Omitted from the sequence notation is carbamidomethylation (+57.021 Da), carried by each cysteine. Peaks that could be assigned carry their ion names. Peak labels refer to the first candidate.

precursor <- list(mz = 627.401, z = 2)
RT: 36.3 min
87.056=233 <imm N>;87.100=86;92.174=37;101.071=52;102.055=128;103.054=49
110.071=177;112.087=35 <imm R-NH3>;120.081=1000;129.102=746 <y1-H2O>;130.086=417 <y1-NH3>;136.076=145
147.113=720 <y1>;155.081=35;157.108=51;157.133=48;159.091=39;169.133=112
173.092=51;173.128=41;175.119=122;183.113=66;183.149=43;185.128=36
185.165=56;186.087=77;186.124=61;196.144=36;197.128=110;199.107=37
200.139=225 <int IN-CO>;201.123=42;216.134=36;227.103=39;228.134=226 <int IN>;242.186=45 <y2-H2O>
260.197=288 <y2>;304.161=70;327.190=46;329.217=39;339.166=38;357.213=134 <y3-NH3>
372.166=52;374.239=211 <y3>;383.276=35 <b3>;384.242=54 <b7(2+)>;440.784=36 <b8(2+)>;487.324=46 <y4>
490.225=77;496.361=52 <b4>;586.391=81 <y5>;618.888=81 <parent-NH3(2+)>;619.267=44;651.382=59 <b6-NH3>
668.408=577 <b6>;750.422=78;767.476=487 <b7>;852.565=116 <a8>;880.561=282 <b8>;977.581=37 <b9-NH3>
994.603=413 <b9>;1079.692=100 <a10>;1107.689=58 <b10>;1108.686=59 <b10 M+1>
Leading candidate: RLLIGDVINIK
ID confidence: 99%
Molecular formula: C57H104N16O15 | Bond coverage: 7 of 10 | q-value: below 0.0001 | Taxon: Aliivibrio salmonicida | Neutral mass: 1252.787 Da | Order not fixed by the main ion series: R1-L3, G5-D6

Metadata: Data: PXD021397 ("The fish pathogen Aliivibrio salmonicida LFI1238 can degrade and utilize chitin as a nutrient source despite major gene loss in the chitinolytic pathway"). The sample was prepared from Aliivibrio salmonicida LFI1238. Recorded for this sample: strain: LFI1238; medium: minimal medium with 1% beta-chitin as sole carbon source; time: mid-exponential phase. Digestion was done with trypsin. For these measurements the instrument was Q Exactive and fragmentation was done by HCD.